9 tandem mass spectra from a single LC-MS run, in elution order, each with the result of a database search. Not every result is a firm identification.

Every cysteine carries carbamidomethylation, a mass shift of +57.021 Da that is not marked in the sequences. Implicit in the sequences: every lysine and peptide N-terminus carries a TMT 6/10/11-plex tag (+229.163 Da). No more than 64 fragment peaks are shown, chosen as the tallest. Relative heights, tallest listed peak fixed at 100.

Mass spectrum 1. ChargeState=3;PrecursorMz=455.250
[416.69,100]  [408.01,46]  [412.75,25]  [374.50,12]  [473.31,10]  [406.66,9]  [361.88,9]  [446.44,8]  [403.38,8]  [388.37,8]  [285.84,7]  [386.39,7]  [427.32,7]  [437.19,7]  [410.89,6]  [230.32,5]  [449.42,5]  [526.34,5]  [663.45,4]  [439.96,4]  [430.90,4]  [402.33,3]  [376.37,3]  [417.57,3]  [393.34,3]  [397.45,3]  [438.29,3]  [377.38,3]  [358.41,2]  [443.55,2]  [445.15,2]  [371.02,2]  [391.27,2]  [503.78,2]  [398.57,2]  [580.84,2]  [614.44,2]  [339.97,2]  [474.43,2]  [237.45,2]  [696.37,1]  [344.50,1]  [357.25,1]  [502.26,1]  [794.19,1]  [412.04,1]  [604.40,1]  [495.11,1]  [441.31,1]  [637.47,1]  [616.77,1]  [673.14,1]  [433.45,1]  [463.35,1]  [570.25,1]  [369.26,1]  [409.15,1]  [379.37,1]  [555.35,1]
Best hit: AGPATS[Phospho]PPK
Estimated confidence: 90%
Also possible: AGPAT[Phospho]SPPK, 10%
Mods: phosphorylation on S6 | Elemental formula: C52[13C]8H101N12[15N]2O19P | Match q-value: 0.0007 | Protein: Nucleolar pre-ribosomal-associated protein 1 (URB1, O60287) | Organism: Homo sapiens
What each peak is under the best match: y1 +K at 376.37 | y2 +P at 473.31 | y7^2 at 503.78 | b4 at 526.34 | y6-98^2 at 406.66 | a3 at 427.32 | b7^2 or y6-18^2 at 446.44 | y2+i at 474.43

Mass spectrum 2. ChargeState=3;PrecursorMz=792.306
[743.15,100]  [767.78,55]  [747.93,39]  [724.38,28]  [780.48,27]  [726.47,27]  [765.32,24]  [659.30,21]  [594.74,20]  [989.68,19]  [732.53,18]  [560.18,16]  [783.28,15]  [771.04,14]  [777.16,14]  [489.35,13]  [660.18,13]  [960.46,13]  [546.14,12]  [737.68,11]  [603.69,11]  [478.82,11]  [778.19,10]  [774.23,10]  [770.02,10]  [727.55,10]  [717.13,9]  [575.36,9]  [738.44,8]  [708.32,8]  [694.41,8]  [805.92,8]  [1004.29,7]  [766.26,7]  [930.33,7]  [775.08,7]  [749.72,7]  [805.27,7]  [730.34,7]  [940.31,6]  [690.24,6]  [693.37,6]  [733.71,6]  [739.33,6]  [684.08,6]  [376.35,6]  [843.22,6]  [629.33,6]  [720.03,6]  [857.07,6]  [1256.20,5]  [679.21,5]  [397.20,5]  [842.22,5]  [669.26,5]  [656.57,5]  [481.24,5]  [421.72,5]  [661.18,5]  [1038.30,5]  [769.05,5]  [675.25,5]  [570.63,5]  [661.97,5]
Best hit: GGHMDDGGYSMNFNM[Oxidation]SS[Phospho]SR
Estimated confidence: 35%
Also possible: GGHMDDGGYSMNFNM[Oxidation]SSS[Phospho]R, 30%; GGHMDDGGYSMNFNM[Oxidation]S[Phospho]SSR, 30%
What each peak is under the best match: y6 at 777.16 | y8 +NF at 1038.30 | b3 +GGH at 481.24 | b6 +MDD at 842.22 | b6^2 at 421.72 | b8^2 +GG at 478.82 | b9^2 +Y at 560.18 | b10^2 +S at 603.69 | b11^2 +M at 669.26 | b12^2 +N at 726.47 | b14^2 +FN at 857.07 | b15^2 +M[Oxidation] at 930.33 | y6-98 at 679.21 | y8-98 at 940.31 | b10-18^2 at 594.74

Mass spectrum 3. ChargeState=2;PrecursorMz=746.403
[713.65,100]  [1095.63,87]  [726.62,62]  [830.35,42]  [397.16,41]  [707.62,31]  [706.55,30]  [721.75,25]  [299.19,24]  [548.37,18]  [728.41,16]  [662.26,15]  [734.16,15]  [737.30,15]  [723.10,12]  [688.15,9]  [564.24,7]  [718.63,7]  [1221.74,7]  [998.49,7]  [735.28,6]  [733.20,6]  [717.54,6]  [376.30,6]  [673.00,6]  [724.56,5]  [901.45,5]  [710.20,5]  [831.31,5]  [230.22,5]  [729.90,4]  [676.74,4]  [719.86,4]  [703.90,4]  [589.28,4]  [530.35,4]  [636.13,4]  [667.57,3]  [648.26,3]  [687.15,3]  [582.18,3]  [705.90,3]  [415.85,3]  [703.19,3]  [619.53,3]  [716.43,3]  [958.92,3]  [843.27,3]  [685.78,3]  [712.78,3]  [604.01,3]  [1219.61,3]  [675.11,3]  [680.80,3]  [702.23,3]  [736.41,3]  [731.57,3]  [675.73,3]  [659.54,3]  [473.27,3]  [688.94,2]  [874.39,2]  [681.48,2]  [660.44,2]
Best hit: S[Phospho]PPAPPPYK
Estimated confidence: 99%
Mods: phosphorylation on S1 | Elemental formula: C62[13C]8H109N12[15N]2O19P | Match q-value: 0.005 | Protein: Histone-lysine N-methyltransferase 2B (KMT2B, Q9UMN6) | Organism: Homo sapiens
What each peak is: y1 +K at 376.30 | y5 at 830.35 | y5^2 at 415.85 | y6 +A at 901.45 | y7 +P at 998.49 | y8 +P at 1095.63 | y8^2 at 548.37 | b1 +S[Phospho] at 397.16 | b4 +PPA at 662.26 | y4-17 at 716.43 | b4-98 at 564.24 | precursor-18^2 at 737.30 | y5+i at 831.31

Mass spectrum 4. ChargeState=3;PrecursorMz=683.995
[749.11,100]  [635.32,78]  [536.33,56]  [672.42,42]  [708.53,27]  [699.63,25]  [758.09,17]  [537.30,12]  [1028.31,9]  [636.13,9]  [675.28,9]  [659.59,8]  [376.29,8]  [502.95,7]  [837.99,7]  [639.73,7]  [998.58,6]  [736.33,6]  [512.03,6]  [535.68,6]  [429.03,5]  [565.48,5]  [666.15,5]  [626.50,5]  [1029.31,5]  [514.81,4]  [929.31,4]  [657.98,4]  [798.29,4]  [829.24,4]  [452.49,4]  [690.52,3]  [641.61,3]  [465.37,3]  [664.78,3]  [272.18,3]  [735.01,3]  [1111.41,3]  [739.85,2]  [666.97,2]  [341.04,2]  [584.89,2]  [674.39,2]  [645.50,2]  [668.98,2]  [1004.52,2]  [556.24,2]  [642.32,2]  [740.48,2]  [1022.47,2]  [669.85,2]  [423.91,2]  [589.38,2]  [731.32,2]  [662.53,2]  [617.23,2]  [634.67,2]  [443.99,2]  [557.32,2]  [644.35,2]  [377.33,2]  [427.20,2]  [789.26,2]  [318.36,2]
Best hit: ES[Phospho]TGNMVTGQTVCK
Estimated confidence: 75%
Also possible: EST[Phospho]GNMVTGQTVCK, 20%
Protein: Condensin complex subunit 1 (NCAPD2, Q15021) | Organism: Homo sapiens
What each peak is under the best match: y1 +K at 376.29 | y2 +C at 536.33 | y3 +V at 635.32 | y4 +T at 736.33 | y7 +TGQ at 1022.47 | y7^2 at 512.03 | b5 at 798.29 | b6 +M at 929.31 | b7 +V at 1028.31 | b7^2 at 514.81 | b10^2 +TGQ at 657.98 | b11^2 +T at 708.53 | b12^2 +V at 758.09 | b4-18 at 666.15 | b8-18 at 1111.41 | b11-98^2 at 659.59 | b12-18^2 at 749.11 | y10-17^2 or y10-18^2 at 675.28 | y1+i at 377.33 | y2+i at 537.30 | y3+i at 636.13 | b4-18+i at 666.97 | b7+i at 1029.31

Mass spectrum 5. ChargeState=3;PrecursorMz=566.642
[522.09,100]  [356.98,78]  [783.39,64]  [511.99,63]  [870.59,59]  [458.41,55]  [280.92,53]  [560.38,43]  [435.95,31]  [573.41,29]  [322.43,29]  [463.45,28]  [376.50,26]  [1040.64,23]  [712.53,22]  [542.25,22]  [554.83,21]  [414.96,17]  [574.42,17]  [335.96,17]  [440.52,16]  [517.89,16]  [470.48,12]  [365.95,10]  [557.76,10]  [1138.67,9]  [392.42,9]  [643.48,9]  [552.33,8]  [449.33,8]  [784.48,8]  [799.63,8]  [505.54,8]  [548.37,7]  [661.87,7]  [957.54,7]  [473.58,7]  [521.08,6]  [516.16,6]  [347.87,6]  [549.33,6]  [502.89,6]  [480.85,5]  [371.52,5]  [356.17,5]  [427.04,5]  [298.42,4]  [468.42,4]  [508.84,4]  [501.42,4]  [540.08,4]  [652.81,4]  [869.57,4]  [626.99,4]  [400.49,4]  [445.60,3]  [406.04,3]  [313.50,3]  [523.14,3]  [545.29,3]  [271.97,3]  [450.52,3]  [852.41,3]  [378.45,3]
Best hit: ETLPISST[Phospho]PSK
Estimated confidence: 95%
Mods: phosphorylation on T8 | Elemental formula: C66[13C]8H127N14[15N]2O26P | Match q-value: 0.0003 | Protein: Forkhead box protein M1 (FOXM1, Q08050) | Organism: Homo sapiens
What each peak is: y1 +K at 376.50 | y2 +S at 463.45 | y3 +P at 560.38 | y3^2 at 280.92 | y5^2 +ST[Phospho] at 414.96 | y6^2 +S at 458.41 | b3 +ETL at 573.41 | b4^2 +P at 335.96 | b5 +I at 783.39 | b5^2 at 392.42 | b6 +S at 870.59 | b6^2 at 435.95 | b7 +S at 957.54 | b8 +T[Phospho] at 1138.67 | y4-98 at 643.48 | y4-98^2 at 322.43 | y5-98^2 at 365.95 | y6-18^2 at 449.33 | b7-18^2 at 470.48 | b8-98 at 1040.64 | b8-98^2 at 521.08 | b5+i at 784.48

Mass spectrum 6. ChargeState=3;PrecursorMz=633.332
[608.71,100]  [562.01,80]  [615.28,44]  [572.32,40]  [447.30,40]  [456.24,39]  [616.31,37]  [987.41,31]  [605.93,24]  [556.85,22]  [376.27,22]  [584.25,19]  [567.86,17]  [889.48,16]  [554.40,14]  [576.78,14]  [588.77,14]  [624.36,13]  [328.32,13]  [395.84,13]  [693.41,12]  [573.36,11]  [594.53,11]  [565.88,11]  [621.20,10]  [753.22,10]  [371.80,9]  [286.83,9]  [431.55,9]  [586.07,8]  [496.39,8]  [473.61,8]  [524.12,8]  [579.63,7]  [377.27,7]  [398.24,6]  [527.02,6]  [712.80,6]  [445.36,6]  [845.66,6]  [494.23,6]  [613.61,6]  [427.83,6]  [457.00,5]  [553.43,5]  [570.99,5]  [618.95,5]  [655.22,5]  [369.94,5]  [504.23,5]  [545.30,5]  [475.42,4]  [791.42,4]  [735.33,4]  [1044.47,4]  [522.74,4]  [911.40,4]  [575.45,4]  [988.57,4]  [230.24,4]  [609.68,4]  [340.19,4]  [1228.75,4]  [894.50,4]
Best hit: SPPLS[Phospho]PVGTT[Phospho]PVK
Estimated confidence: 98%
Mods: phosphorylation on S5 and phosphorylation on T10 | Elemental formula: C74[13C]8H140N16[15N]2O28P2 | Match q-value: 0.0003 | Protein: Ashwin (C2orf49, Q9BVC5) | Organism: Homo sapiens
What each peak is: y1 +K at 376.27 | y2 +V at 475.42 | y3 +P at 572.32 | y3^2 at 286.83 | y5^2 +TT[Phospho] at 427.83 | y6 +G at 911.40 | y6^2 at 456.24 | b4 at 624.36 | b7 +S[Phospho]PV at 987.41 | b8 +G at 1044.47 | b8^2 at 522.74 | y4-18 at 735.33 | y4-98^2 at 328.32 | y6-18^2 at 447.30 | y8-18^2 at 545.30 | y9-98^2 at 588.77 | b5-98 at 693.41 | b6-98^2 at 395.84 | b7-98 at 889.48 | b8-98^2 at 473.61 | b10-98^2 at 615.28 | y8^2 or y3-18 at 554.40 | b7+i at 988.57

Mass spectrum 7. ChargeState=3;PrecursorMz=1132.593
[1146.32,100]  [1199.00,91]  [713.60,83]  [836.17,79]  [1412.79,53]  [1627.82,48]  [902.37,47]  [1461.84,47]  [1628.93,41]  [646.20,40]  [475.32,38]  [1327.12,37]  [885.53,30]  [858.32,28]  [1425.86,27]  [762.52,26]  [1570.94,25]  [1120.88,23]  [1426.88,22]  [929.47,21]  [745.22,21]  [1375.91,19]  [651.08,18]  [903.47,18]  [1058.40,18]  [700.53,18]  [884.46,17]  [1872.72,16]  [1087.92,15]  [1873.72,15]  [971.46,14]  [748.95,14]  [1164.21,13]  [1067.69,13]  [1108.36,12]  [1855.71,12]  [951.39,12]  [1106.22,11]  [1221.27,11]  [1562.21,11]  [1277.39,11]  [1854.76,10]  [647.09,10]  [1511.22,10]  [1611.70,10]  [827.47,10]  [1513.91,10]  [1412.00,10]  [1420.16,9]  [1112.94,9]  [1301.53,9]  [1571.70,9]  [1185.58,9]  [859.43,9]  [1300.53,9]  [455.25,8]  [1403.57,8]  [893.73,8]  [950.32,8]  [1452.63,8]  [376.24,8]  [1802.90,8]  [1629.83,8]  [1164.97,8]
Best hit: TEADVLAENQVLDSSAPKS[Phospho]PSQDVK
Estimated confidence: 98%
Mods: phosphorylation on S19 | Elemental formula: C134[13C]12H243N33[15N]3O53P | Protein: FMR1-interacting protein NUFIP1 (NUFIP1, Q9UHK0) | Organism: Homo sapiens
What each peak is: y1 +K at 376.24 | y2 +V at 475.32 | y6 at 902.37 | y9^2 +PKS[Phospho] at 762.52 | y16^2 at 1112.94 | y21^2 at 1375.91 | b4 at 646.20 | b5 +V at 745.22 | b6 +L at 858.32 | b7 +A at 929.47 | b8 +E at 1058.40 | b10 +NQ at 1300.53 | b13 +VLD at 1627.82 | b16 +SSA at 1872.72 | b18^2 +PK at 1164.21 | b22^2 at 1403.57 | b24^2 +DV at 1511.22 | y7-98 at 971.46 | y9-98 at 1425.86 | y10-98^2 at 748.95 | y12-98^2 at 836.17 | y20-98^2 at 1277.39 | y21-98^2 at 1327.12 | b16-18 at 1854.76 | b19-98^2 at 1199.00 | b23-98^2 at 1412.00 | y9-98^2 or y8^2 at 713.60 | y6-18 or y20^3 at 884.46 | b4+i at 647.09 | b6+i at 859.43 | y6+i at 903.47 | y9-98+i at 1426.88 | b13+i at 1628.93 | b16-18+i at 1855.71 | b16+i at 1873.72

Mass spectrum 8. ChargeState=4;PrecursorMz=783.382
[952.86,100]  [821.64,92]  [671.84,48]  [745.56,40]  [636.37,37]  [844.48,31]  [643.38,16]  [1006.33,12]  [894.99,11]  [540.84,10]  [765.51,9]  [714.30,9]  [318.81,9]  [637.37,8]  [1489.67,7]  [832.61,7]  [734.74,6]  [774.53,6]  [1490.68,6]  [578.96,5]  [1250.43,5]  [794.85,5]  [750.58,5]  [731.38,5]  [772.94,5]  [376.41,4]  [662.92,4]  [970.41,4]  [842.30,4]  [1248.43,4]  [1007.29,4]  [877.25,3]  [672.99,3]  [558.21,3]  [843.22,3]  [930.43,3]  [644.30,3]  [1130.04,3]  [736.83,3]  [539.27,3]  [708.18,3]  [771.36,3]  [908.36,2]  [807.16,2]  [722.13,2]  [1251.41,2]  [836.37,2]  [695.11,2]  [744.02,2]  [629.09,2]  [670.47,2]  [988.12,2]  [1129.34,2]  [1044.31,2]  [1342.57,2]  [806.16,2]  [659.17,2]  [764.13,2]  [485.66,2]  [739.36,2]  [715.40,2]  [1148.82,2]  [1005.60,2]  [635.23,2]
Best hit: NQEIQQGEDAFPPSS[Phospho]PLFAEPYK
Estimated confidence: 75%
Also possible: NQEIQQGEDAFPPS[Phospho]SPLFAEPYK, 20%
Protein: AF4/FMR2 family member 4 (AFF4, Q9UHB7) | Organism: Homo sapiens
What each peak is under the best match: y1 +K at 376.41 | y2 +Y at 539.27 | y3 +P at 636.37 | y3^2 at 318.81 | y4 +E at 765.51 | y5 +A at 836.37 | y12^2 at 821.64 | y13^2 +F at 894.99 | y14^2 +A at 930.43 | y15^2 +D at 988.12 | b4 at 714.30 | b6 +QQ at 970.41 | b10^2 at 671.84 | b11 +F at 1489.67 | b11^2 at 745.56 | y3+i at 637.37 | b4+i at 715.40 | b11+i at 1490.68

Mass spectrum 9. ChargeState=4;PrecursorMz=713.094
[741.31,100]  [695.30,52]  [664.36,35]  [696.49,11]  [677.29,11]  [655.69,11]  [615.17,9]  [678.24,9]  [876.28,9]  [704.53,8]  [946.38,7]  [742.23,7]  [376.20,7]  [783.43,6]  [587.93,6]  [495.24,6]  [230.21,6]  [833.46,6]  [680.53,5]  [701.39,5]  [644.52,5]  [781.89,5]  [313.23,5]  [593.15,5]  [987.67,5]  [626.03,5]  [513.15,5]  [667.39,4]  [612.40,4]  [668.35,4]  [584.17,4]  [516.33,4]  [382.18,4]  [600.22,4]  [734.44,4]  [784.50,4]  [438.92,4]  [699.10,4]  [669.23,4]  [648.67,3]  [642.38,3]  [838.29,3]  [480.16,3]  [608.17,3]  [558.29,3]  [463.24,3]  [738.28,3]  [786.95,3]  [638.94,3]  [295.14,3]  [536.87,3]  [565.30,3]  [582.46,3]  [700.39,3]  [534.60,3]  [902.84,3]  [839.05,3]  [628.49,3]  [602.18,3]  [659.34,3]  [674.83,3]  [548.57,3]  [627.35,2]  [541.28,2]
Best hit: TPILEDFELEGVCQLPDQS[Phospho]PPR
Estimated confidence: 90%
Mods: phosphorylation on S19 | Elemental formula: C119[13C]4H195N29[15N]O43PS | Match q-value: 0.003 | Protein: Treslin (TICRR, Q7Z2Z1) | Organism: Homo sapiens
What each peak is: y5 at 664.36 | y7 +PD at 876.28 | b3 +TPI at 541.28 | b5 +LE at 783.43 | b5+i at 784.50

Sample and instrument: The sample was prepared from Homo sapiens. The study examines how short (3 h) amino acid withdrawal remodels the phosphoproteome of cytosolic and nuclear fractions of HEK293T cells. Fractionated samples from fed and starved cells were combined by TMT labelling, enriched for phosphopeptides and split into high-pH fractions. Conditions of this sample: strain: HEK293T; material: cells; extract: phosphopeptide enrichment (Fe-NTA); fraction: 5. The digest was prepared with trypsin. Acquired on Orbitrap Fusion Lumos with CID. Fragment masses are of low resolution, good to about 0.5 m/z.